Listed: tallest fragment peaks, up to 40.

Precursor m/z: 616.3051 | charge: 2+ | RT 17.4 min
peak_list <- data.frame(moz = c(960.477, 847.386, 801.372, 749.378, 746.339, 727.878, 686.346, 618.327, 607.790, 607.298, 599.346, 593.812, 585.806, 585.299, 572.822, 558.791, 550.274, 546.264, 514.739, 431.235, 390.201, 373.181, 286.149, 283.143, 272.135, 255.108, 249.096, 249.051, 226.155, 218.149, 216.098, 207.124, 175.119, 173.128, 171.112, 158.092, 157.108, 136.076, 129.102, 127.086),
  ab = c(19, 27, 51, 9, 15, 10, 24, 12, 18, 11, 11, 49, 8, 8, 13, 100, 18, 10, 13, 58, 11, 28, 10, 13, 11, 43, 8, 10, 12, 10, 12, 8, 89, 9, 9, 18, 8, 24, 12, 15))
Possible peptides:
1. DRITAEDQQR	almost certain, 99%
Modified residues: none; Formula: C48H82N18O20; Error: +0.3 ppm; Intensity explained: 63%; Bond coverage: 7 of 9; Source protein: SS-A/Ro ribonucleoprotein (PTSG_10757, F2UQA4); Protein's organism: Salpingoeca rosetta; Precursor neutral mass: 1230.596 Da; Order not fixed by the main ion series: A5-E6
Peak identities: 157.108 is y1-H2O; 158.092 is y1-NH3; 175.119 is y1; 255.108 is b2-NH3; 272.135 is b2; 286.149 is y2-NH3; 431.235 is y3; 546.264 is y4; 550.274 is y9-NH3^2+; 558.791 is y9^2+; 607.298 is prec-H2O^2+; 607.790 is prec-NH3^2+; 686.346 is b6; 746.339 is y6; 801.372 is b7; 847.386 is y7; 960.477 is y8

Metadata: Peptides were produced with trypsin as the protease.